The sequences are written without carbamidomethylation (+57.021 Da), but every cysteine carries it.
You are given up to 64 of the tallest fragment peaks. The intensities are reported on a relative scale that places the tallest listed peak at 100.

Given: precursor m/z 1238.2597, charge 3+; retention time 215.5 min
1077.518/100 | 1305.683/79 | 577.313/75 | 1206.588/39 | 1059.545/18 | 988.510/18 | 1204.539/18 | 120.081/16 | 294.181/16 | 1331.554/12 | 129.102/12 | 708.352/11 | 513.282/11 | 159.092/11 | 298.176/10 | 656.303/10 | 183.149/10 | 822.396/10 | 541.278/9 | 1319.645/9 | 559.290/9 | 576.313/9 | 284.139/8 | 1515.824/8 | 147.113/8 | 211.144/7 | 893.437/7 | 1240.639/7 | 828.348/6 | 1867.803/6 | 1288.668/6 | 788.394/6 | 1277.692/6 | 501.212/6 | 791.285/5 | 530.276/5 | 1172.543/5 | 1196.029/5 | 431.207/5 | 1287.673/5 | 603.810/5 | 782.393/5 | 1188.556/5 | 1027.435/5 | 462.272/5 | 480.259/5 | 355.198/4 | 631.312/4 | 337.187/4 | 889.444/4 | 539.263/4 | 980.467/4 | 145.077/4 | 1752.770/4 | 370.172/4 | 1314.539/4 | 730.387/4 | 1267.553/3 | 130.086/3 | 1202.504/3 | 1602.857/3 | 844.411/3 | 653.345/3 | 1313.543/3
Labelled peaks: 147.113 y1 +K; 294.181 y2 +F; 480.259 y3 +W; 577.313 y4 +P; 708.352 y5 +M; 822.396 y6 +N; 893.437 y7 +A; 980.467 y8 +S; 1077.518 y9 +P; 539.263 y9^2; 1319.645 y11 +LE; 1752.770 y15; 1867.803 y16 +N(deam); 1027.435 y17^2 +W; 1204.539 y21^2; 462.272 b4; 576.313 b5 +N; 337.187 b6^2 +P; 788.394 b7 +D; 889.444 b8 +T; 988.510 b9 +V; 1059.545 b10 +A; 530.276 b10^2; 603.810 b11^2 +F; 1305.683 b12 +V; 653.345 b12^2; 1515.824 b14 +PI; 1602.857 b15 +S; 129.102 y1-18; 130.086 y1-17; 1188.556 y10-18; 1172.543 y21-64^2; 1196.029 y21-17^2; 559.290 b5-17; 1287.673 b12-18; 1288.668 b12-17; 1277.692 a12; 183.149 internal PI-28; 211.144 internal PI; 284.139 internal PW; 298.176 internal PIS; 355.198 internal PISG; 370.172 internal PSAN; 431.207 internal PWF; 501.212 internal PSANM; 541.278 internal PISGW; 631.312 internal PDTVAF; 656.303 internal PISGWN(deam); 120.081 imm. F; 159.092 imm. W
Hits: {"KIGYNPDTVAFVPISGWN(deam)GDNM(ox)LEPSANMPWFK": 0.95}
Modified residues: deamidation on N18 and oxidation on M22
Error: +5.2 ppm
Bonds covered: 24 of 32
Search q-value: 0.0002
Residues whose order the peaks leave open: K1-Y4, P13-I14, G19-M22, L23-E24

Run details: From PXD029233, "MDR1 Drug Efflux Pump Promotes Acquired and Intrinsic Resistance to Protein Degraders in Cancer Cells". Biological source: Homo sapiens. Sample conditions: strain: SUM159; material: cancer cells; resistance: MZ1-resistant; extract: total proteome. Proteolysis was carried out with trypsin. The data were collected using HCD fragmentation.